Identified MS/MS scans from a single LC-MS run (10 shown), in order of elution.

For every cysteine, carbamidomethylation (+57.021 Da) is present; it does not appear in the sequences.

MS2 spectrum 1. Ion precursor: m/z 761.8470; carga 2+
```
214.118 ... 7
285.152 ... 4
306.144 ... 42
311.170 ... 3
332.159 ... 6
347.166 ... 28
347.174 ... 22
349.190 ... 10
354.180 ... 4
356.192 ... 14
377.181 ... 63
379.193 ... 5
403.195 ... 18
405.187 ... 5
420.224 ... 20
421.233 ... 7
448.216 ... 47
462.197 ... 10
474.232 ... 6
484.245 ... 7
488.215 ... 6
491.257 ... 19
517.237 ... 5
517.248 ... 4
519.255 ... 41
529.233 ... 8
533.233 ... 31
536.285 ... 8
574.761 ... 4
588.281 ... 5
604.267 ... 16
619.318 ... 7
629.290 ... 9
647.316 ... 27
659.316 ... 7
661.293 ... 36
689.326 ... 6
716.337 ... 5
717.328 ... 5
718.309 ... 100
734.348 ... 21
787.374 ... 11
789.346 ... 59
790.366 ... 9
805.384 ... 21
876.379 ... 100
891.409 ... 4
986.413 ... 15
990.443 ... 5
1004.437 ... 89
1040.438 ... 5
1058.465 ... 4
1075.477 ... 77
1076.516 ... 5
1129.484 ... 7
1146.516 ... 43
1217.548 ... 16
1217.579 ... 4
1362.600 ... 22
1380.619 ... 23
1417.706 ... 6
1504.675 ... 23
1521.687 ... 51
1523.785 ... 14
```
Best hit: AAYAAAQSAGGAADGDR 99%
Molecular formula: C61H95N21O25
Calculated mass: 1521.6808 Da
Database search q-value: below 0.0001
Residues whose order the peaks leave open: G15-R17
Fragment annotation: int AAA at 214.118 | b_3+ at 306.144 | y_3+ at 347.166 | b_4+ at 377.181 | a_5+ at 420.224 | b_5+ at 448.216 | y_4+ at 462.197 | a_6+ at 491.257 | b_6+ at 519.255 | y_12-H2O++ at 529.233 | y_5+ at 533.233 | y_6+ at 604.267 | a_7+ at 619.318 | b_7+ at 647.316 | y_7+ at 661.293 | b_8-H2O+ at 716.337 | b_8-NH3+ at 717.328 | y_8+ at 718.309 | b_8+ at 734.348 | b_9-H2O+ at 787.374 | y_9+ at 789.346 | b_9+ at 805.384 | y_10+ at 876.379 | y_11+ at 1004.437 | y_12+ at 1075.477 | y_13-NH3+ at 1129.484 | y_13+ at 1146.516 | y_14+ at 1217.548 | y_15-H2O+ at 1362.600 | y_15+ at 1380.619

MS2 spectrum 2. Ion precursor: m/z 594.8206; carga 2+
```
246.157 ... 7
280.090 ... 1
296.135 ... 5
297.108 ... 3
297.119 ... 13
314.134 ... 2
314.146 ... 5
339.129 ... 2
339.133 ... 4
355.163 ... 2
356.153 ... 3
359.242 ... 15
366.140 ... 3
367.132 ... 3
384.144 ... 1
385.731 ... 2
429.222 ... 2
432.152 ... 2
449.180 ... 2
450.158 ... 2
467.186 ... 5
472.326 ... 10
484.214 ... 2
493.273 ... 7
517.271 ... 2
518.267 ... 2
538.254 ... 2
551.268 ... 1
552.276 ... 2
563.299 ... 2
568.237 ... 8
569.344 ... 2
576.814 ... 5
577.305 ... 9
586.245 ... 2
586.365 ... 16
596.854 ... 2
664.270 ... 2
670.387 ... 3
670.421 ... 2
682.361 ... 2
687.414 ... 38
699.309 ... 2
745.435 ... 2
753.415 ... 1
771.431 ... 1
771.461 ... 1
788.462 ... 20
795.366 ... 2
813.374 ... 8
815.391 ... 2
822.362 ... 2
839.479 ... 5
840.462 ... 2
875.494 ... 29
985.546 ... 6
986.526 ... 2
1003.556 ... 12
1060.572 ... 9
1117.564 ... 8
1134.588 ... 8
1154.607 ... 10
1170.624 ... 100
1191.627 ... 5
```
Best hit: QGQSTTNLIAR 99%
Molecular formula: C48H85N17O18
Calculated mass: 1187.6258 Da
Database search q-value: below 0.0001
Residues whose order the peaks leave open: A10-R11
Fragment annotation: y_2+ at 246.157 | b_3-H2O+ at 296.135 | b_3-NH3+ at 297.119 | b_3+ at 314.146 | y_3+ at 359.242 | b_4-NH3+ at 384.144 | y_7-H2O++ at 385.731 | y_4+ at 472.326 | b_5-H2O+ at 484.214 | y_9-H2O++ at 493.273 | y_5-NH3+ at 569.344 | b_6-NH3+ at 586.245 | y_5+ at 586.365 | y_6-NH3+ at 670.387 | y_6+ at 687.414 | b_7-H2O+ at 699.309 | y_7-NH3+ at 771.431 | y_7+ at 788.462 | b_8-NH3+ at 813.374 | y_8+ at 875.494 | y_9-H2O+ at 985.546 | y_9-NH3+ at 986.526 | y_9+ at 1003.556 | y_10+ at 1060.572

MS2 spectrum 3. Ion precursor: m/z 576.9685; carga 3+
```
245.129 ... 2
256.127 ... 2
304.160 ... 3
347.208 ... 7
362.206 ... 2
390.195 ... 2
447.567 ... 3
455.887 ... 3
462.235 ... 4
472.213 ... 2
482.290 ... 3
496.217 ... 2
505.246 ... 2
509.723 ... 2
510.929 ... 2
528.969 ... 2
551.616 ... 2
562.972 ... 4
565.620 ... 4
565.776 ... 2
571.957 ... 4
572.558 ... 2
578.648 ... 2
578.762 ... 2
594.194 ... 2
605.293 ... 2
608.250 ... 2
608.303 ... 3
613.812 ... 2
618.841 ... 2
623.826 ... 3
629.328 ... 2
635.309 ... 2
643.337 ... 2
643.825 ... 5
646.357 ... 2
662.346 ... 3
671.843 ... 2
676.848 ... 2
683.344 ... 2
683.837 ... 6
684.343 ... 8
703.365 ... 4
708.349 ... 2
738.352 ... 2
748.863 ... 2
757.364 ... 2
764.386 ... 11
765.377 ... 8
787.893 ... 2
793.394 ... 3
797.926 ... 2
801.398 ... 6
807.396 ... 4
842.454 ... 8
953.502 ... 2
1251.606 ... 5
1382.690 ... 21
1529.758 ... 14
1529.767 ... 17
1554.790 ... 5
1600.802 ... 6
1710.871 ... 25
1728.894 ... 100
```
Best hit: KAFPAWADRPREER 90%
Molecular formula: C77H117N25O21
Calculated mass: 1727.8856 Da
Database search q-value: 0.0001
Residues whose order the peaks leave open: P4-D8, R9-E12
Fragment annotation: y_2+ at 304.160 | b_3+ at 347.208 | y_11-NH3++ at 683.344 | b_6-NH3+ at 684.343 | y_12++ at 765.377 | y_6+ at 842.454 | y_11+ at 1382.690 | y_12+ at 1529.758 | b_13+ at 1554.790 | y_13+ at 1600.802 | parent+ at 1728.894

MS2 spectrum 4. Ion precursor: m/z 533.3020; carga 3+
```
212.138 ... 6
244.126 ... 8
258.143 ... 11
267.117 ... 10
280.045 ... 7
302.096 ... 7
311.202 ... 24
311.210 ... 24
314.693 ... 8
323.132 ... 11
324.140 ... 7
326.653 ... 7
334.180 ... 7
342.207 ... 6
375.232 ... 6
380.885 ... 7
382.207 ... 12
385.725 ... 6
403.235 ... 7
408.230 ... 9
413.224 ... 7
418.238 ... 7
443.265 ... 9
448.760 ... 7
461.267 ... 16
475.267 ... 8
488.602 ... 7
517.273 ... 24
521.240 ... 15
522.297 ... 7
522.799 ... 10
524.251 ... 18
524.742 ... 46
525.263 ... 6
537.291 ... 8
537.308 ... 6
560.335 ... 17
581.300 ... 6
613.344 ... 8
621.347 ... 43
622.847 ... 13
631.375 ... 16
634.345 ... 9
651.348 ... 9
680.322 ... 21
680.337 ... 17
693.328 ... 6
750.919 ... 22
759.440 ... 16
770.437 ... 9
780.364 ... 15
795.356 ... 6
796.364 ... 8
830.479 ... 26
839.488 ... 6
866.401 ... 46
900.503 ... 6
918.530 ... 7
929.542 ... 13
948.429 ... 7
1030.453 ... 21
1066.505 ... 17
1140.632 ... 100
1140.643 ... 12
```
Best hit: VGTVTPNVAQAVKDAK 99%
Molecular formula: C69H120N20O23
Calculated mass: 1596.8835 Da
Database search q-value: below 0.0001
Residues whose order the peaks leave open: V1-T3, K13-K16
Fragment annotation: b_3+ at 258.143 | int PNVA at 382.207 | y_4-H2O+ at 443.265 | y_4+ at 461.267 | y_10++ at 522.297 | b_6-H2O+ at 537.308 | y_5+ at 560.335 | int PNVAQA at 581.300 | y_12++ at 621.347 | y_6+ at 631.375 | b_7-H2O+ at 651.348 | y_7+ at 759.440 | y_8+ at 830.479 | y_9+ at 929.542 | y_11+ at 1140.632

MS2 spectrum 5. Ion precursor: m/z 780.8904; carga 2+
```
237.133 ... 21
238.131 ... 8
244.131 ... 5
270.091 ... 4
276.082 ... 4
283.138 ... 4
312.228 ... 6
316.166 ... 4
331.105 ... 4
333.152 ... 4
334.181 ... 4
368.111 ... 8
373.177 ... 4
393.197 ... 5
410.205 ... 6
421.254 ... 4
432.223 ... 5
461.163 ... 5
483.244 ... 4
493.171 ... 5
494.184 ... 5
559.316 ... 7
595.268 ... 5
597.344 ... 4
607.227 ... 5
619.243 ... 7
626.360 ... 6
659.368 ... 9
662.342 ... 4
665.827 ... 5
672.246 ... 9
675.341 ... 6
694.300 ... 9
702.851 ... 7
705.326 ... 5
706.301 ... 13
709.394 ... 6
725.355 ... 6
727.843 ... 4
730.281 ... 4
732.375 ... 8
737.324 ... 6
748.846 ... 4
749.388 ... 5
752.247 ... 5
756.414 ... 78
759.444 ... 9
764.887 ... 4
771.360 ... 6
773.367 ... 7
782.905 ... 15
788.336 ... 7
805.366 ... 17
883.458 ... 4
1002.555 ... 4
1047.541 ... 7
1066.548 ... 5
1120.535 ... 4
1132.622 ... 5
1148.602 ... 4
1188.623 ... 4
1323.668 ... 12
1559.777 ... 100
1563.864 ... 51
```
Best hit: VNCGQFVPTHFVR 90%
Molecular formula: C70H105N21O18S
Calculated mass: 1559.7667 Da
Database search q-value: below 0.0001
Residues whose order the peaks leave open: V1-Q5, T9-H10, F11-R13
Fragment annotation: y_3+ at 421.254 | int GQFV at 432.223 | y_5+ at 659.368 | y_11-NH3++ at 665.827 | b_6+ at 706.301 | y_6+ at 756.414 | b_7-NH3+ at 788.336 | b_7+ at 805.366 | y_8+ at 1002.555

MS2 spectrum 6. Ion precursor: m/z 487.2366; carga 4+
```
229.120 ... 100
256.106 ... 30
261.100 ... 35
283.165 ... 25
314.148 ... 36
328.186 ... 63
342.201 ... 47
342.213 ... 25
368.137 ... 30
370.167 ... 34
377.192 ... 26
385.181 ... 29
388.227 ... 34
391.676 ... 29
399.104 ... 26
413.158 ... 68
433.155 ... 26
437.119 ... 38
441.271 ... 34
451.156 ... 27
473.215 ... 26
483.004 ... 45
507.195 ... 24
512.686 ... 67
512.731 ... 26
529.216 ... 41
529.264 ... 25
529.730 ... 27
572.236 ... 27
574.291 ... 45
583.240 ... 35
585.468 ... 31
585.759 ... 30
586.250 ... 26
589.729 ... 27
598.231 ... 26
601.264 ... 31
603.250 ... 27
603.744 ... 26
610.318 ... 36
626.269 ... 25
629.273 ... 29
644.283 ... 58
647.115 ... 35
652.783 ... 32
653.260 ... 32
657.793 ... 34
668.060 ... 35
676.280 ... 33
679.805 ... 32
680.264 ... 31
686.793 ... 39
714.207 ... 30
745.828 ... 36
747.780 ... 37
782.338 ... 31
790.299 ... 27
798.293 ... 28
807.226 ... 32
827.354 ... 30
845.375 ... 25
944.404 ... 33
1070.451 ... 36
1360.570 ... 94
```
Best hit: LDLVFTAQNYHDMHNK 99%
Molecular formula: C86H128N24O26S
Calculated mass: 1944.9152 Da
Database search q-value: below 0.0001
Residues whose order the peaks leave open: L1-D2, A7-Q8, Y10-H11, M13-K16
Fragment annotation: b_2+ at 229.120 | b_3+ at 342.201 | b_4+ at 441.271 | y_4+ at 529.264 | y_8++ at 529.730 | y_5-H2O+ at 626.269 | y_10++ at 629.273 | y_5+ at 644.283 | y_11++ at 679.805 | y_7+ at 944.404

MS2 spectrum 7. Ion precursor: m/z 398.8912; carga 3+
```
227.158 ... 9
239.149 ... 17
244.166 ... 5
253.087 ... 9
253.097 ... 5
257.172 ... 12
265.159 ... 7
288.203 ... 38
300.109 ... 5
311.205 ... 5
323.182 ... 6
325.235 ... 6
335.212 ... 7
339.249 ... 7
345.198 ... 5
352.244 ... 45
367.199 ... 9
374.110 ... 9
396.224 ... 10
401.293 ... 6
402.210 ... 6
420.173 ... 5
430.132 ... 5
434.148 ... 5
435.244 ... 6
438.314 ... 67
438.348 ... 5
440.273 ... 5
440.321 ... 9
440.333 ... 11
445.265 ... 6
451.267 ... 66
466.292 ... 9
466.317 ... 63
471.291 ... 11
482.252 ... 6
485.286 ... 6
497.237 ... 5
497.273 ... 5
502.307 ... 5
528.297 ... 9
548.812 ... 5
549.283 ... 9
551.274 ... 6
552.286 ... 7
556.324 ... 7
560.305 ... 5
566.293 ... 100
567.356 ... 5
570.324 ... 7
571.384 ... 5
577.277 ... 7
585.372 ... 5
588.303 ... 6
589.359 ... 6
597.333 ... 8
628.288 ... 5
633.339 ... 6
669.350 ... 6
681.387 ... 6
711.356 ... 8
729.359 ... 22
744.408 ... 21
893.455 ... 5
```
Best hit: VRPLYDYLR 99%
Molecular formula: C56H87N15O14
Calculated mass: 1193.6557 Da
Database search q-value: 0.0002
Residues whose order the peaks leave open: V1-L4, L8-R9
Fragment annotation: b_2-NH3+ at 239.149 | y_2+ at 288.203 | a_3+ at 325.235 | y_3+ at 451.267 | b_4+ at 466.317 | y_4+ at 566.293 | y_5-H2O+ at 711.356 | y_5+ at 729.359 | b_6+ at 744.408

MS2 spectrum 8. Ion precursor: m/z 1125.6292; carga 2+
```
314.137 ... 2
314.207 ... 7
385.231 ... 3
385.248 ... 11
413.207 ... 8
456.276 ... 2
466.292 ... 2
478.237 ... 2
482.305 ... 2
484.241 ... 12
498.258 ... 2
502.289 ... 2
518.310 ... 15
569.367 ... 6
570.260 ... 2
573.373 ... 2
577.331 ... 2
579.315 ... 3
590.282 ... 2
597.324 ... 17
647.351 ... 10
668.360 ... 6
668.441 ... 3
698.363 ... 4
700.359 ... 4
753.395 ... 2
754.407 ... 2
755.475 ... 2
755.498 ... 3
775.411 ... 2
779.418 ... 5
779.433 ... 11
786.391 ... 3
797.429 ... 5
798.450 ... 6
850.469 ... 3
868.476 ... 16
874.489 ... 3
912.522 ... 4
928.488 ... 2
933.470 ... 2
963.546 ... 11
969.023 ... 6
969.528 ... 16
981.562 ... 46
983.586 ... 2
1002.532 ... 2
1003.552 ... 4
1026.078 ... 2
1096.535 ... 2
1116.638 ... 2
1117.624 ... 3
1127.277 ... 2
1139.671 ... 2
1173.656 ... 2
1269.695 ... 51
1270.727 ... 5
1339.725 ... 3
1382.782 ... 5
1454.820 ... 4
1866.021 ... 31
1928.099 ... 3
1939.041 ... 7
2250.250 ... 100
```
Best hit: TVLAPSEVAIPGLQVQEPVFR 99%
Molecular formula: C103H168N26O30
Calculated mass: 2249.2420 Da
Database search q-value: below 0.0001
Residues whose order the peaks leave open: T1-L3, S6-E7, P11-L13, P18-R21
Fragment annotation: int PSE at 314.137 | b_3+ at 314.207 | b_4+ at 385.248 | b_5+ at 482.305 | int PSEVA at 484.241 | y_4+ at 518.310 | int PSEVAI at 597.324 | y_5+ at 647.351 | b_7+ at 698.363 | y_6+ at 775.411 | b_8-H2O+ at 779.433 | b_8+ at 797.429 | b_9-H2O+ at 850.469 | b_9+ at 868.476 | y_7+ at 874.489 | b_10-H2O+ at 963.546 | y_18++ at 969.023 | b_10+ at 981.562 | y_8+ at 1002.532 | parent-H2O++ at 1116.638 | b_12-H2O+ at 1117.624 | y_11+ at 1269.695 | y_12+ at 1382.782 | y_17+ at 1866.021 | parent+ at 2250.250

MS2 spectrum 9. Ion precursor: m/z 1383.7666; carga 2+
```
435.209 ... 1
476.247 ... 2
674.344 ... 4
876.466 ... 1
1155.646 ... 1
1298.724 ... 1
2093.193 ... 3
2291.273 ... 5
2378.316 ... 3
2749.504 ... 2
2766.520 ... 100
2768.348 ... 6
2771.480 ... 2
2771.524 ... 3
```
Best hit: VAFASPTPGTILPLNLGQLGGTLICQK 90%
Molecular formula: C125H208N32O36S
Calculated mass: 2765.5150 Da
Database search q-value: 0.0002
Residues whose order the peaks leave open: V1-A2, F3-A4, P6-T7, P8-L12, P13-L19, G20-I24, C25-K27
Fragment annotation: y_3+ at 435.209 | b_5+ at 476.247 | b_7+ at 674.344 | y_8+ at 876.466 | b_12+ at 1155.646 | y_25++ at 1298.724 | y_20+ at 2093.193 | y_22+ at 2291.273 | y_23+ at 2378.316 | parent+ at 2766.520

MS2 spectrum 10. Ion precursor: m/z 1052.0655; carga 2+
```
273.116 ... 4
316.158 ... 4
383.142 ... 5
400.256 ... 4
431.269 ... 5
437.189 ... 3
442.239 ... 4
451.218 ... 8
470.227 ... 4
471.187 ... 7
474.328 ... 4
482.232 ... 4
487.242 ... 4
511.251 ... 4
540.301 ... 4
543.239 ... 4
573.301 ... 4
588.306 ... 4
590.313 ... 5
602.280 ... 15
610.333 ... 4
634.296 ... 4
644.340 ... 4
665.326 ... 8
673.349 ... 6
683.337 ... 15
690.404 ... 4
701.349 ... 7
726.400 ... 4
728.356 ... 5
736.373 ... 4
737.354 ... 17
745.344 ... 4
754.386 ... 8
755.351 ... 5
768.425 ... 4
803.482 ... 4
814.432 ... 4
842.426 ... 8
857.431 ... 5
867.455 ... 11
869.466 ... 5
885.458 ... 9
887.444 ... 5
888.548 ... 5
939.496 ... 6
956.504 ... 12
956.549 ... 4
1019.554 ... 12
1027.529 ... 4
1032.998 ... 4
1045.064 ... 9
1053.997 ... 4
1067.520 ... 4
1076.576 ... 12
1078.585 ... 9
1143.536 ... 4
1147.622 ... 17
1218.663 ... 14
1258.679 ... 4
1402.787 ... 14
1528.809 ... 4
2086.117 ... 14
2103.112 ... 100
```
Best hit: GQSTIDVALAAGDTITDLLTK 99%
Molecular formula: C90H155N23O34
Calculated mass: 2102.1107 Da
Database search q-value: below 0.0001
Residues whose order the peaks leave open: G1-S3, T4-I5, A8-L9, D13-T14, T16-D17, L18-K21
Fragment annotation: b_3+ at 273.116 | b_5-NH3+ at 470.227 | y_4+ at 474.328 | b_5+ at 487.242 | b_6+ at 602.280 | a_7+ at 673.349 | b_7-H2O+ at 683.337 | y_6+ at 690.404 | b_7+ at 701.349 | b_8-H2O+ at 754.386 | b_8-NH3+ at 755.351 | y_7+ at 803.482 | b_9-H2O+ at 867.455 | b_9+ at 885.458 | b_10-NH3+ at 939.496 | b_10+ at 956.504 | y_9+ at 1019.554 | b_11+ at 1027.529 | b_12-NH3+ at 1067.520 | y_10+ at 1076.576 | y_11+ at 1147.622 | y_12+ at 1218.663 | y_14+ at 1402.787 | parent+ at 2103.112

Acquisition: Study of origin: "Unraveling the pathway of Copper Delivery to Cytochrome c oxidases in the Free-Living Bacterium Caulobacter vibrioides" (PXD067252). Sample species: Caulobacter vibrioides NA1000. Recorded for this sample: strain: NA1000; material: whole cells. Digestion enzyme: trypsin. Instrument for these spectra: timsTOF Pro.